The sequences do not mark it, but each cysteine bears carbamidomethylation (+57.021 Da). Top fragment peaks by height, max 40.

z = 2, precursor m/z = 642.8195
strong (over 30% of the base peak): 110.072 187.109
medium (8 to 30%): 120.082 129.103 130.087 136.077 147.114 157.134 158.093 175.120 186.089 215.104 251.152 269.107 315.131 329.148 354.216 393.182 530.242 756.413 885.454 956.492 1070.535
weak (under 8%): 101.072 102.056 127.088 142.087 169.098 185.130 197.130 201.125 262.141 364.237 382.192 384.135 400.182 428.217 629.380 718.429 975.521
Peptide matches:
* DVNAELIHMDK	almost certain, 99%
Mods: none
Formula: C54H89N15O19S
Theoretical neutral mass: 1283.6180 Da
Precursor mass error: +5.0 ppm
Explained intensity: 76%
Protein: Fumarate reductase (OSM1, Q59T35)
Residues: 252-262
Protein's organism: Candida albicans
Annotated peaks: a2 at 187.109, imm. H at 110.072, y4 at 530.242, b2 at 215.104, y1-H2O at 129.103, y1 at 147.114, b3 at 329.148, int. NA at 186.089, int. NA-CO at 158.093, y9 at 1070.535, y6 at 756.413, y3 at 393.182, y7 at 885.454, int. HM at 269.107, y8 at 956.492, y1-NH3 at 130.087, int. NAE at 315.131, int. IH at 251.152, y2 at 262.141, b4 at 400.182, int. IHM at 382.192, imm. E at 102.056, int. NAEL at 428.217, int. HMD at 384.135, int. LIH at 364.237

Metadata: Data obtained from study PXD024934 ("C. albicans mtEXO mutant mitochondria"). The biological source of the sample is Candida albicans. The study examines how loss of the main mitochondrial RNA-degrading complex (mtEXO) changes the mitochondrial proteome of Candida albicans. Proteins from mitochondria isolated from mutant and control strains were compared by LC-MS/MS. The digesting enzyme was trypsin. Instrument used: LTQ Orbitrap Elite. Fragmentation used: HCD.